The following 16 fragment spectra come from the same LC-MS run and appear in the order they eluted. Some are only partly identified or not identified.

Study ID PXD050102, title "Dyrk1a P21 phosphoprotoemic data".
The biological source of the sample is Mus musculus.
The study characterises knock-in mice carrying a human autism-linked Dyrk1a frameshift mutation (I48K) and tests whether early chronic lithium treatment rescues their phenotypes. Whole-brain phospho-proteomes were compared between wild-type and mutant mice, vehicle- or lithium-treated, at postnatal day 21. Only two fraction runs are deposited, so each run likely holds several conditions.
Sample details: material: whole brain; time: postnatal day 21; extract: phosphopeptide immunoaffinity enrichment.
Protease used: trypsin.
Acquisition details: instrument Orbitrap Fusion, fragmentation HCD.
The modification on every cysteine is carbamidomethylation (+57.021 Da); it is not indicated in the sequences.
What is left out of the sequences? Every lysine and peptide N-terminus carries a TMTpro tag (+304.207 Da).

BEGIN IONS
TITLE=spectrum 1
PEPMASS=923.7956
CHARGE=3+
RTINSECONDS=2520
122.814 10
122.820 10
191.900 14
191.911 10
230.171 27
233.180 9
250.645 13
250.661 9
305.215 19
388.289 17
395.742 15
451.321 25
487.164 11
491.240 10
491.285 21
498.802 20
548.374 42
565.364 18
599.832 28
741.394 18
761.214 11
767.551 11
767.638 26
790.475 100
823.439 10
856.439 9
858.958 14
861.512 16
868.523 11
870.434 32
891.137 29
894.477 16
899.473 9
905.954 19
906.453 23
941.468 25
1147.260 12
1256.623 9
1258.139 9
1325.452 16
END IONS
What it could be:
1) SKGDSDVS(ph)DEEAAPQNK: 95%
Elemental formula: C94[13C]21H189N24[15N]6O45P
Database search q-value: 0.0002
Peak identities: {"790.475": "y4", "870.434": "b11-H3PO4++", "891.137": "parent-H3PO4+++", "599.832": "b6++", "941.468": "b13-H3PO4++", "451.321": "y1", "906.453": "b12-H3PO4++ isotope", "498.802": "b4++", "305.215": "whole tag", "905.954": "b12-H3PO4++", "565.364": "y2", "741.394": "b9-H3PO4++", "861.512": "y5", "395.742": "y4++"}

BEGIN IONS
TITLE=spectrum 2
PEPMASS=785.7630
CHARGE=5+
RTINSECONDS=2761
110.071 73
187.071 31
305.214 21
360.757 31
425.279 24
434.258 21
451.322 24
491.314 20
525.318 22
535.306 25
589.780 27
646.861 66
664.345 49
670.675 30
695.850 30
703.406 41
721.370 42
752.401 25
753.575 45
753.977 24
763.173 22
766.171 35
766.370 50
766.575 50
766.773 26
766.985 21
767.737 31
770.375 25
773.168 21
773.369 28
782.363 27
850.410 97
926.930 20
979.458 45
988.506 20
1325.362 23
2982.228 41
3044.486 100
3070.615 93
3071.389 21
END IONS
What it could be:
1) ETEGEEQAQYM(ox)HVGSCQHLS(ph)SSAEELRK: 50%
2) ETEGEEQAQYM(ox)HVGSCQHLSS(ph)SAEELRK: 30%
3) ETEGEEQAQYM(ox)HVGSCQHLSSS(ph)AEELRK: 20%
The doubt is over which residue is modified.
Peak identities, assuming the first: {"850.410": "b5", "110.071": "immonium H", "646.861": "y9-H3PO4++", "766.575": "parent-H3PO4^5 2nd isotope", "766.370": "parent-H3PO4^5 isotope", "664.345": "b3", "979.458": "b6", "721.370": "b4", "703.406": "y10-H3PO4++", "766.171": "parent-H3PO4^5", "187.071": "int. EG", "360.757": "y3++", "695.850": "y9++", "782.363": "parent-NH3^5", "766.773": "parent-H3PO4^5 3rd isotope", "535.306": "b2", "770.375": "y17+++", "425.279": "y4++", "451.322": "y1", "525.318": "y6++", "305.214": "whole tag", "434.258": "b1", "926.930": "b13++"}

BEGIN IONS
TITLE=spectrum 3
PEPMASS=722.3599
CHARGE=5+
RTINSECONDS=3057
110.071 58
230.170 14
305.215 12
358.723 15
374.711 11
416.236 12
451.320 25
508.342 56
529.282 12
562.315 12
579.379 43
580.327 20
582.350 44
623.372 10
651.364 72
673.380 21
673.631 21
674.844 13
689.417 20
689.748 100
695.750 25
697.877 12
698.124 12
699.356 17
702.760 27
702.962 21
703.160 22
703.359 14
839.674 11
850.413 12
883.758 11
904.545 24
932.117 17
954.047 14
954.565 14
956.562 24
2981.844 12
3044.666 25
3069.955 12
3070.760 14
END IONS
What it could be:
1) STSAPLTDS(ph)EKSDDHGSFPEDHAGK: 35%
2) STSAPLT(ph)DSEKSDDHGSFPEDHAGK: 25%
3) STSAPLTDSEKS(ph)DDHGSFPEDHAGK: 25%
The doubt is over which residue is modified.
Peak identities, assuming the first: {"651.364": "b4", "110.071": "immonium H", "508.342": "y2", "579.379": "y3", "702.760": "parent-H3PO4^5", "451.320": "y1", "703.160": "parent-H3PO4^5 2nd isotope", "702.962": "parent-H3PO4^5 isotope", "580.327": "b3", "358.723": "y4++", "703.359": "parent-H3PO4^5 3rd isotope", "674.844": "y10++", "529.282": "y7++", "416.236": "y5++", "562.315": "b3-H2O", "305.215": "whole tag", "623.372": "a4"}

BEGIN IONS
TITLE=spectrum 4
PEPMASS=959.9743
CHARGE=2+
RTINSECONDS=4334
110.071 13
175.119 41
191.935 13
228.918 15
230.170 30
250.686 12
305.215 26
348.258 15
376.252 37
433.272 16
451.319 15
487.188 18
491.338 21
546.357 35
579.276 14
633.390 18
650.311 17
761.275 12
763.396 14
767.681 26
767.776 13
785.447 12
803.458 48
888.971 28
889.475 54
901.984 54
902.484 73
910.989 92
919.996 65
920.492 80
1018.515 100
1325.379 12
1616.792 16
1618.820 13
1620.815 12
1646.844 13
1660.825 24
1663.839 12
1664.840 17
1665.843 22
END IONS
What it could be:
1) AGLSTS(ph)PSAIASTSER: 80%
2) AGLST(ph)SPSAIASTSER: 15%
The doubt is over which residue is modified.
Peak identities, assuming the first: {"1018.515": "y10", "910.989": "parent-H3PO4++", "803.458": "b6-H3PO4", "175.119": "y1", "376.252": "b1", "546.357": "b3", "305.215": "whole tag", "633.390": "b4", "650.311": "y6", "433.272": "b2", "348.258": "a1", "763.396": "y7", "579.276": "y5", "1646.844": "b15-H3PO4"}

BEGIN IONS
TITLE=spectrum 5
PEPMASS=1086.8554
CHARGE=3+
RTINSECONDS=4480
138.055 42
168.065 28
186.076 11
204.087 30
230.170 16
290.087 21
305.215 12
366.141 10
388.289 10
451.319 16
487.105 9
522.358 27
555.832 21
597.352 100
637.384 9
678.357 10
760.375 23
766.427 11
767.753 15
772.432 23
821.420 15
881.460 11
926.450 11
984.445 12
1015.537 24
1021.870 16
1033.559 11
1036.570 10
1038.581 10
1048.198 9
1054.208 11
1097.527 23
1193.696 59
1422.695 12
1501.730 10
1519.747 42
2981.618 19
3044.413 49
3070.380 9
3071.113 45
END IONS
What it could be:
1) GCGVKT(ph)PPSS(ph)PPEVSEDEDAK: 80%
2) GCGVKT(ph)PPS(ph)SPPEVSEDEDAK: 20%
The doubt is over which residue is modified.
Peak identities, assuming the first: {"597.352": "b6-H3PO4++", "1193.696": "b6-H3PO4", "1519.747": "y11", "522.358": "y2", "760.375": "y11++", "1097.527": "y7", "555.832": "b5++", "451.319": "y1", "821.420": "b10-H3PO4++", "984.445": "y15++", "305.215": "whole tag", "1422.695": "y10", "766.427": "y4", "881.460": "y5", "678.357": "b4", "1501.730": "y11-H2O", "637.384": "y3"}

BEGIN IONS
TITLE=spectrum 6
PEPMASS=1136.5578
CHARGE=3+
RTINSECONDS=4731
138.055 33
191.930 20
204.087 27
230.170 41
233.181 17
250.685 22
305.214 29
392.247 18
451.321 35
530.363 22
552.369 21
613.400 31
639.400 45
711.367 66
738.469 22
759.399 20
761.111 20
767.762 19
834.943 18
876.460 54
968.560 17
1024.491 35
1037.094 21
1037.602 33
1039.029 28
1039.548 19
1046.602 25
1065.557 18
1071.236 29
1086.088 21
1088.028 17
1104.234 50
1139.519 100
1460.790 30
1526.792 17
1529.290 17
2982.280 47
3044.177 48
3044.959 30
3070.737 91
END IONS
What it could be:
1) STSMPTDDPKT(ph)PTGS(ph)PATEVSTK: 85%
2) STSMPTDDPKT(ph)PT(ph)GSPATEVSTK: 15%
The doubt is over which residue is modified.
Elemental formula: C120[13C]21H236N28[15N]6O55P2S
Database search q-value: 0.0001
Peak identities, assuming the first: {"1139.519": "b8", "711.367": "b4", "876.460": "b11-H3PO4++", "639.400": "y3", "451.321": "y1", "1024.491": "b7", "1460.790": "y12-H3PO4", "305.214": "whole tag", "738.469": "y4", "1086.088": "y15-H3PO4++", "552.369": "y2", "392.247": "b1", "834.943": "b10++", "968.560": "y6"}

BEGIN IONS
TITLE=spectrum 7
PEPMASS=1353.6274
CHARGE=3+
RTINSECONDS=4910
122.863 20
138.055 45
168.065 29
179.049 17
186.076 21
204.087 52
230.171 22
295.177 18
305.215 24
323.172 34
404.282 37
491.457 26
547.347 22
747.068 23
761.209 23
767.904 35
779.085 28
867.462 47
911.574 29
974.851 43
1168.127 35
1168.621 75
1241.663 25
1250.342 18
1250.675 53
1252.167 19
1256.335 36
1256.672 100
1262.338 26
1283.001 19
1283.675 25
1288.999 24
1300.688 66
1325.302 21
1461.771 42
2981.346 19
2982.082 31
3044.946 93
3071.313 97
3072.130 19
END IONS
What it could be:
1) KSPATPQAKPDGAAGMAAEEEEDEYS(ph)GGLC: 30%
2) KSPATPQAKPDGAAGMAAEEEEDEY(ph)SGGLC: 25%
The doubt is over which residue is modified.
Peak identities, assuming the first: {"911.574": "b9++", "305.215": "whole tag", "547.347": "b5++", "179.049": "y1"}

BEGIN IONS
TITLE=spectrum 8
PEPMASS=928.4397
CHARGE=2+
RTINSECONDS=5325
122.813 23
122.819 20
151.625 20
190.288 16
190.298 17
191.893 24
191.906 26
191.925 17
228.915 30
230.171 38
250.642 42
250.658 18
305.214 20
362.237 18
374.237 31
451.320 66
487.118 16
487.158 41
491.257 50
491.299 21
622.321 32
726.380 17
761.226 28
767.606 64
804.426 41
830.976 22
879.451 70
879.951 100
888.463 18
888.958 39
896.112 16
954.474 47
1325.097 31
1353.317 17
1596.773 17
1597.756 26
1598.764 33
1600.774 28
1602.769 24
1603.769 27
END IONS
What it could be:
1) GMEIS(ph)PMCDK: 99%
Elemental formula: C62[13C]14H129N14[15N]4O26PS3
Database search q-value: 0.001
Peak identities: {"879.951": "parent-H3PO4++ isotope", "879.451": "parent-H3PO4++", "451.320": "y1", "954.474": "y5", "804.426": "b5-H3PO4", "622.321": "b3", "305.214": "whole tag", "362.237": "b1", "726.380": "y3"}

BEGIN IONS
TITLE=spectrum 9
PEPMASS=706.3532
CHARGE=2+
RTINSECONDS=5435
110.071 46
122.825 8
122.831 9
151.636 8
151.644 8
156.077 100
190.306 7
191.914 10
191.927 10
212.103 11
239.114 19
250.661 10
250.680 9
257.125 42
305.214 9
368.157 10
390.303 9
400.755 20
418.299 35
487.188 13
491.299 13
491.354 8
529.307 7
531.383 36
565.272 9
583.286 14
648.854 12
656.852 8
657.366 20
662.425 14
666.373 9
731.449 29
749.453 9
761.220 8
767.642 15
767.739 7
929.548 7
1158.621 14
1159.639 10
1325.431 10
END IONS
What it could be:
1) LLMS(ph)PTQTH: 95%
Elemental formula: C52[13C]7H100N13[15N]2O20PS
Peak identities: {"156.077": "y1", "110.071": "immonium H", "257.125": "y2", "531.383": "b2", "418.299": "b1", "731.449": "b4-H3PO4", "657.366": "parent-H3PO4++", "239.114": "y2-H2O", "583.286": "y5", "662.425": "b3", "368.157": "y3-NH3", "565.272": "y5-H2O", "305.214": "whole tag", "390.303": "a1", "929.548": "b6-H3PO4"}

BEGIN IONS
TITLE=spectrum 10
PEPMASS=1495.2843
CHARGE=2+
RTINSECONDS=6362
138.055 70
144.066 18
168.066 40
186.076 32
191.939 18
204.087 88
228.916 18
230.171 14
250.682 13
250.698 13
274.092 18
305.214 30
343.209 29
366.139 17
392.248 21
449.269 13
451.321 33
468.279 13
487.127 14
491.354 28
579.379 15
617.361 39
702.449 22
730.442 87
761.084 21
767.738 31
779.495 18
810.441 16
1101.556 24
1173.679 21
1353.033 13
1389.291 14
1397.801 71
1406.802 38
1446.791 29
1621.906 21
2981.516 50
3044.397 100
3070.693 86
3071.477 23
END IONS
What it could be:
1) SGPALPPEGTLARS(ph)PS(ph)IDSIQK: 70%
2) SGPALPPEGT(ph)LARS(ph)PSIDSIQK: 10%
3) SGPALPPEGT(ph)LARSPS(ph)IDSIQK: 5%
The doubt is over which residue is modified.
Peak identities, assuming the first: {"730.442": "b5", "617.361": "b4", "451.321": "y1", "305.214": "whole tag", "702.449": "a5", "1173.679": "y8-H3PO4", "392.248": "b1", "779.495": "y4", "579.379": "y2", "449.269": "b2"}

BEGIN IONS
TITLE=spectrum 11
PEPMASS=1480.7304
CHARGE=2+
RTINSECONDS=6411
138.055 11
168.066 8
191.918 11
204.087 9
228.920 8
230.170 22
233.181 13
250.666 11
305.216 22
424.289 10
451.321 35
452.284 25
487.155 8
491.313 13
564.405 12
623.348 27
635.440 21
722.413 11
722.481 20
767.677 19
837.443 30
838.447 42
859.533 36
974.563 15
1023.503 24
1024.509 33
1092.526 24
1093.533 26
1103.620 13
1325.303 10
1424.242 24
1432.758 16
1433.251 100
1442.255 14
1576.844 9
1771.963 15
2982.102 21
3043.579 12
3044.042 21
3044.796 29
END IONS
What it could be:
1) FGNVDADS(ph)PVEETIQDHSALK: 90%
2) FGNVDADSPVEET(ph)IQDHSALK: 10%
The doubt is over which residue is modified.
Elemental formula: C113[13C]14H201N28[15N]4O46P
Peak identities, assuming the first: {"859.533": "y5", "451.321": "y1", "837.443": "b5", "623.348": "b3", "1093.533": "b8-H3PO4 isotope", "452.284": "b1", "1092.526": "b8-H3PO4", "1023.503": "b7", "305.216": "whole tag", "635.440": "y3", "722.481": "y4", "974.563": "y6", "564.405": "y2", "722.413": "b4", "424.289": "a1"}

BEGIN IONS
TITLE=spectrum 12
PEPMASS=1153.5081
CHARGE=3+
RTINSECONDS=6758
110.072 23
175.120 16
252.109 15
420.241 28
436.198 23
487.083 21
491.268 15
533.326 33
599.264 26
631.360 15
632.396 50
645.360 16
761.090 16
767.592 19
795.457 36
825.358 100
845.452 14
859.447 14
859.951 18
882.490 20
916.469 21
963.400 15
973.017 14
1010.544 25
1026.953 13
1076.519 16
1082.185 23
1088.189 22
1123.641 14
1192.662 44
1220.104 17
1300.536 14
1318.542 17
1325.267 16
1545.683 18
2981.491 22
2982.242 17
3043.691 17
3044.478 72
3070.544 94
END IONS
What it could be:
1) DLVYSQLS(ph)PQYHNLSYSSS(ph)PEYTCR: 70%
2) DLVYSQLS(ph)PQYHNLSYS(ph)SSPEYTCR: 10%
3) DLVYSQLS(ph)PQYHNLSYSS(ph)SPEYTCR: 10%
The doubt is over which residue is modified.
Peak identities, assuming the first: {"825.358": "y6", "632.396": "b3", "1192.662": "b8-H3PO4", "795.457": "b4", "533.326": "b2", "420.241": "b1", "599.264": "y4", "1010.544": "b6", "436.198": "y3", "110.072": "immonium H", "916.469": "b13-H3PO4++", "882.490": "b5", "859.951": "b12-H3PO4++ isotope", "1545.683": "y13-H3PO4", "1318.542": "y11-H3PO4", "175.120": "y1", "252.109": "int. HN", "973.017": "b14-H3PO4++", "859.447": "b12-H3PO4++", "1123.641": "b7"}

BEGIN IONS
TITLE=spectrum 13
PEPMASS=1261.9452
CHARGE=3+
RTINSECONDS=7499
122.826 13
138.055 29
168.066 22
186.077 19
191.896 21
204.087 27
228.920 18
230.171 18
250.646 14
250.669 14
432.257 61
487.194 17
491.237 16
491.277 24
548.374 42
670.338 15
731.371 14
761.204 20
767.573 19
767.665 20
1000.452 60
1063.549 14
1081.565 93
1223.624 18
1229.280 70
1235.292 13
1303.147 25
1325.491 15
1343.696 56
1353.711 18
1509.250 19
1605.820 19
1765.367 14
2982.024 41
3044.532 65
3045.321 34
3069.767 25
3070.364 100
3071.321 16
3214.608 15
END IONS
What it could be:
1) YSDGGTDPALTRPEMPTLESLS(ph)PPGVPSDGISR: 50%
2) YSDGGTDPALTRPEMPTLES(ph)LSPPGVPSDGISR: 5%
The doubt is over which residue is modified.
Peak identities, assuming the first: {"1081.565": "y11", "1229.280": "parent-H3PO4+++", "432.257": "y4", "1000.452": "b7", "1343.696": "y26-H3PO4++", "1303.147": "b22-H3PO4++", "670.338": "b3", "731.371": "y7", "1063.549": "y11-H2O"}

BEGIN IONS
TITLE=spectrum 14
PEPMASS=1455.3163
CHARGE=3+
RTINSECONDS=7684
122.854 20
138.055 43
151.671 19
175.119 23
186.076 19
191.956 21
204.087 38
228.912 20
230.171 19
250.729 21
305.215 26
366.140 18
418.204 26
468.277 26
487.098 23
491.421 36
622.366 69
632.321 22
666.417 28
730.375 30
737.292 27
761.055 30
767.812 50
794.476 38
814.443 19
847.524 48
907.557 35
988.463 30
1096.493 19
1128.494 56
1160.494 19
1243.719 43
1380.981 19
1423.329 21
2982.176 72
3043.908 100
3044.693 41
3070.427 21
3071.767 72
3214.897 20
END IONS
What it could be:
1) YFDEEFT(ph)AQTITITPPEKYDDDGM(ox)DGM(ox)DNER: 30%
2) YFDEEFTAQTITIT(ph)PPEKYDDDGM(ox)DGM(ox)DNER: 15%
3) YFDEEFTAQT(ph)ITITPPEKYDDDGM(ox)DGM(ox)DNER: 5%
The doubt is over which residue is modified.
Peak identities, assuming the first: {"1128.494": "y17-CH4SO++", "988.463": "b5", "730.375": "b3", "737.292": "y6", "418.204": "y3", "305.215": "whole tag", "468.277": "b1", "175.119": "y1", "1160.494": "y17++"}

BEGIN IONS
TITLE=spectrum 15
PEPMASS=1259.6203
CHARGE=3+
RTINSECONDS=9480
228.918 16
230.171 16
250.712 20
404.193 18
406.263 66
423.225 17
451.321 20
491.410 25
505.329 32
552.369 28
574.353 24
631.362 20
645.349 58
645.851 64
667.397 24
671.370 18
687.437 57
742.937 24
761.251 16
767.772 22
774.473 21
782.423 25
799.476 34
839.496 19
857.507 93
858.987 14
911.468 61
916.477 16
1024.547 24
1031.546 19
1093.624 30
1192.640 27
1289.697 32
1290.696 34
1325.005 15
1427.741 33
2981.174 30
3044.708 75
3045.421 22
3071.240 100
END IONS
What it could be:
1) TPALST(ph)PPLDVQNLETVCS(ph)PPAIEDDTK: 70%
2) TPALST(ph)PPLDVQNLET(ph)VCSPPAIEDDTK: 15%
The doubt is over which residue is modified.
Peak identities, assuming the first: {"857.507": "b6-H3PO4", "406.263": "b1", "645.851": "y9++ isotope", "911.468": "y5", "645.349": "y9++", "687.437": "b4", "1290.696": "y9 isotope", "1289.697": "y9", "552.369": "y2", "1192.640": "y8", "782.423": "y4", "1024.547": "y6", "574.353": "b3", "667.397": "y3", "774.473": "b5", "451.321": "y1", "423.225": "int. PPLD"}

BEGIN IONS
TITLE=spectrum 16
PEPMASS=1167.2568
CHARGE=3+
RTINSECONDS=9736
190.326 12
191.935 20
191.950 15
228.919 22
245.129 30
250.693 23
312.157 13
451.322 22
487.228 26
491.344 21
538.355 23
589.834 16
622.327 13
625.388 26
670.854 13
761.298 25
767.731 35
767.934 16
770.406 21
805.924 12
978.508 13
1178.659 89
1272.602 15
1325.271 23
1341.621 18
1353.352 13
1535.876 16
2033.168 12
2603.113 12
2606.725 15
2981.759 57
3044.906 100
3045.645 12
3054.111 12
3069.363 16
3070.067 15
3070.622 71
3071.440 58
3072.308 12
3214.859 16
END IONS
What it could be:
1) VSTTTDS(ph)PVS(ph)PAQAASPFIPVDELSSK: 40%
2) VSTTTDS(ph)PVSPAQAAS(ph)PFIPVDELSSK: 20%
3) VS(ph)TTTDSPVS(ph)PAQAASPFIPVDELSSK: 5%
The doubt is over which residue is modified.
Peak identities, assuming the first: {"1178.659": "y8", "625.388": "y3", "538.355": "y2", "451.322": "y1", "1341.621": "b10-H3PO4", "589.834": "y8++", "1535.876": "y11", "1272.602": "b9", "978.508": "b7-H3PO4", "312.157": "int. PVD"}